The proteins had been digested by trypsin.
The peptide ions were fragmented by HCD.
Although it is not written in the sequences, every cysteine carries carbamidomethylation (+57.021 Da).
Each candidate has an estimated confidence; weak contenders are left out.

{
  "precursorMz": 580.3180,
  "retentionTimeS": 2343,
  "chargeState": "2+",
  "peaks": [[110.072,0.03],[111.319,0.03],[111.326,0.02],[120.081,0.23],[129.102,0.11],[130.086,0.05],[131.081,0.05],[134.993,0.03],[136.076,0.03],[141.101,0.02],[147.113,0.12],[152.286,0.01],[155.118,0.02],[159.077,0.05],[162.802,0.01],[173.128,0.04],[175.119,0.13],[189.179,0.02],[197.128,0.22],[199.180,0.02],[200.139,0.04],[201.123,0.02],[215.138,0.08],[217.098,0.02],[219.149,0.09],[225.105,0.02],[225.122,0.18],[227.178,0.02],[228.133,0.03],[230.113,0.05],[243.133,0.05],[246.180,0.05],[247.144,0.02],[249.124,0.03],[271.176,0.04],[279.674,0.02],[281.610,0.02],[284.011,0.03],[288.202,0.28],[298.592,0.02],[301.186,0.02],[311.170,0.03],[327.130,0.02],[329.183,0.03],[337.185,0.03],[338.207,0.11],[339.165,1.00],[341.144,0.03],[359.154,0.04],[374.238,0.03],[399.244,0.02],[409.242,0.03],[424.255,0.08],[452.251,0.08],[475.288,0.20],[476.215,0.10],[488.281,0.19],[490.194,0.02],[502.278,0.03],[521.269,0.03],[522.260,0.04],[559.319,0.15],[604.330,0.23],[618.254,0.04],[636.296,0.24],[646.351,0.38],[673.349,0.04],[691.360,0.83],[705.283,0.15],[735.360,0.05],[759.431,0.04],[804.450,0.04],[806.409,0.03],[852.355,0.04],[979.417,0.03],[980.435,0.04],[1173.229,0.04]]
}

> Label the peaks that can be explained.
y1 +K = 147.113, y2 +V = 246.180, y3 +Q = 374.238, y4 +T = 475.288, y5 +E = 604.330, y6 +S = 691.360, y7 +L = 804.450, y1-H2O = 129.102, y1-NH3 = 130.086, y6-H2O = 673.349, b2-NH3 = 225.122, b3-NH3 = 339.165, b4-NH3 = 452.251, internal LS-CO = 173.128, internal LN-CO = 200.139, internal LS = 201.123, internal LN = 228.133, internal TQ = 230.113, internal TQV-H2O = 311.170, internal TQV = 329.183, internal ETQ-H2O = 341.144, internal ETQ = 359.154

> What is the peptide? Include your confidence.
* QLNLSETQVK, 99%

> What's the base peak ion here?
The peak at m/z 339.165 is b3-NH3: the first 3 residues (QLN), charge 1+ after loss of ammonia.

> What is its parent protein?
Ventral anterior homeobox 1 (VAX1, Q5SQQ9), residues 136 to 145; it is shared, with other genes numbering 1.

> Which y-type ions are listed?
y1, y2, y3, y4, y5, y6 and y7.

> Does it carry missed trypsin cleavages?
Zero.